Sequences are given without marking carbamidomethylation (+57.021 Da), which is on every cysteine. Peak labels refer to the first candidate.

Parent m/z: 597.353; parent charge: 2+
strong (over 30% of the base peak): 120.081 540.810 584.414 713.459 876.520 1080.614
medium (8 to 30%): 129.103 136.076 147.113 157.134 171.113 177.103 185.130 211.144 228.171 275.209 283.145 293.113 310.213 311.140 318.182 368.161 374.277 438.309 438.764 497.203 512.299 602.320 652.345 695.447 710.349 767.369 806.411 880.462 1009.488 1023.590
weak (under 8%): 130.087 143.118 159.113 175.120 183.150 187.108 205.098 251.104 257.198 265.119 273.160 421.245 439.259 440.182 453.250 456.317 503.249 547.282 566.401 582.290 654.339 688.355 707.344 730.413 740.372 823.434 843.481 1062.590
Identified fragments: immonium F 120.081 | y1-H2O 129.103 | y1-NH3 130.087 | immonium Y 136.076 | a2 143.118 | y1 147.113 | b2 171.113 | internal GF-CO 177.103 | internal PI-CO 183.150 | internal GF 205.098 | internal PI 211.144 | internal VK 228.171 | y2-H2O 257.198 | internal YE-CO 265.119 | y2 275.209 | internal FY-CO 283.145 | internal YE 293.113 | internal PIV 310.213 | internal FY 311.140 | b3 318.182 | internal GFY 368.161 | y3 374.277 | internal PIVK 438.309 | y7 2+ 438.764 | internal EPIV 439.259 | internal FYE 440.182 | internal GFYE 497.203 | internal YEPI 503.249 | y8 2+ 512.299 | y9 2+ 540.810 | y5 584.414 | y6-H2O 695.447 | b6 707.344 | y6 713.459 | y7 876.520 | y8 1023.590 | y9 1080.614
Best hit: IGFYEPIVKK
ID confidence: 0.99
PTMs: none | Chemical formula: C59H92N12O14 | Monoisotopic mass: 1192.6856 Da | Cleavages seen: 9 of 9 | Observed mass: 1192.691 Da | Residues the ladder does not order: none

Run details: Organism: Homo sapiens. Dissociation method: HCD.